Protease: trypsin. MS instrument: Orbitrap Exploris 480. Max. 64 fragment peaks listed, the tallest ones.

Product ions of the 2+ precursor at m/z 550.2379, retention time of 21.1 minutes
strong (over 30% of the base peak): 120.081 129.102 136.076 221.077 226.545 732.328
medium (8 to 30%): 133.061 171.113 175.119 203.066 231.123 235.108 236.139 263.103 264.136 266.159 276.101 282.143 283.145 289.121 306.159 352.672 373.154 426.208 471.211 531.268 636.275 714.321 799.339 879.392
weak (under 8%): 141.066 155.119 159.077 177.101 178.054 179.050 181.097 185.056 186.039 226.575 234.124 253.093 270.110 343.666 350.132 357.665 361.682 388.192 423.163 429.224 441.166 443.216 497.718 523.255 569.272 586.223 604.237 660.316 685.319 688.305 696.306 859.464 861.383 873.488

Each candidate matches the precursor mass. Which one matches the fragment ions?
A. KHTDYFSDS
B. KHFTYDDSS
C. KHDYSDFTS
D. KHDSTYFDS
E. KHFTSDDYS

D - KHDSTYFDS. For the b and y ions, the match counts are 4 for A, 2 for B, 2 for C, 6 for D and 2 for E.

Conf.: 98%
Interpreted peaks: 120.081 is imm F, 136.076 is imm Y, 732.328 is b6+, 221.077 is y2+, 203.066 is y2-H2O+, 266.159 is b2+, 714.321 is b6-H2O+, 879.392 is b7+, 357.665 is b6-H2O++, 497.718 is b8++, 861.383 is b7-H2O+, 350.132 is y3-H2O+, 569.272 is b5+